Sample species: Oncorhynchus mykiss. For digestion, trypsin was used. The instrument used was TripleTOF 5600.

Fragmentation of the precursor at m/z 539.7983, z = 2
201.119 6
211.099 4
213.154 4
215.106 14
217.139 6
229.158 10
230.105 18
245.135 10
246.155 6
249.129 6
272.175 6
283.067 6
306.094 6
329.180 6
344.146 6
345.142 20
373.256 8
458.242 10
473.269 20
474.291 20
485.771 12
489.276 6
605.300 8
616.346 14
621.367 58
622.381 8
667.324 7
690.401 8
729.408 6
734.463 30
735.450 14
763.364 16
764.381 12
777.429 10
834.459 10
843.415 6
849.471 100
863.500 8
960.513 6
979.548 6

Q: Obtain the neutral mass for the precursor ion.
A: Using (m/z − 1.00728) × 2, the mass is 1077.582 Da.

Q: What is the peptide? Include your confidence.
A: TQDLFTVVR (0.99)

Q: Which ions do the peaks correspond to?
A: 849.471 (y7); 621.367 (y5); 734.463 (y6); 345.142 (b3); 605.300 (b5); 373.256 (y3); 489.276 (y8++); 960.513 (y8-NH3)

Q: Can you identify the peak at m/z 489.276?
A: m/z 489.276 is identified as y8++, representing the last 8 residues (QDLFTVVR), charge 2+.

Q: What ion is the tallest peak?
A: m/z 849.471 is y7: the last 7 residues (DLFTVVR), charge 1+.

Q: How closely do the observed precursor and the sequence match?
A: The mass error is +0.2 ppm, as the calculated m/z is 539.7982.

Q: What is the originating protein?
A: Aminopeptidase (GSONMT00076598001, A0A060VMI1), residues 852 to 860; number of other genes with the same peptide: 7.